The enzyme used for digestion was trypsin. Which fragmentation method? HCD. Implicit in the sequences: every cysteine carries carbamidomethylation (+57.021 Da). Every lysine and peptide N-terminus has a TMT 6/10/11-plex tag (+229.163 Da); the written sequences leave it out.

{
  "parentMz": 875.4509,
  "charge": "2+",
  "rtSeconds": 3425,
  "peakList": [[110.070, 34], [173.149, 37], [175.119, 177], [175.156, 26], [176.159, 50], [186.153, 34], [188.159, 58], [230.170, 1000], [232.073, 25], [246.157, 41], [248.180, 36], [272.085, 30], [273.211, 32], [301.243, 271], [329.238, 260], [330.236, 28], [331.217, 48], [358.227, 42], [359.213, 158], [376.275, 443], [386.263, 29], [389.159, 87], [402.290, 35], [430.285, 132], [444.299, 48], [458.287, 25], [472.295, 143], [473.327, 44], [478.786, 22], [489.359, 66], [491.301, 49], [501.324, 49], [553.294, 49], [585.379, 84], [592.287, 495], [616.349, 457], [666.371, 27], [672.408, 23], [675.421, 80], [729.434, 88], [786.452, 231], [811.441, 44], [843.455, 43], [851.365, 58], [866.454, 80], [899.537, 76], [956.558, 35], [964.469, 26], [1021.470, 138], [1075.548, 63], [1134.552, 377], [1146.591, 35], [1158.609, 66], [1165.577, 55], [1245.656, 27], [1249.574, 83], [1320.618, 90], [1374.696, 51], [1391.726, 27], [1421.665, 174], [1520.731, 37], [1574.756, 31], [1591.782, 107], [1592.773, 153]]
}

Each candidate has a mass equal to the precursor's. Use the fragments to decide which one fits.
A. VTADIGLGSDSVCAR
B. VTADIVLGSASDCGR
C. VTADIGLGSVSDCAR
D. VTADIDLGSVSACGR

A, namely VTADIGLGSDSVCAR.

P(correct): 99%
Marked peaks: 175.12 -> y1 | 230.17 -> whole tag | 232.07 -> CA internal | 246.16 -> y2 | 301.24 -> a1 | 329.24 -> b1 | 389.16 -> y3-NH3 | 402.29 -> a2 | 430.29 -> b2 | 473.33 -> a3 | 501.32 -> b3 | 592.29 -> y5 | 616.35 -> b4 | 729.43 -> b5 | 786.45 -> b6 | 851.37 -> y8 | 866.45 -> precursor-H2O++ | 899.54 -> b7 | 956.56 -> b8 | 1021.47 -> y10 | 1134.55 -> y11 | 1158.61 -> b10 | 1245.66 -> b11 | 1249.57 -> y12 | 1320.62 -> y13 | 1421.67 -> y14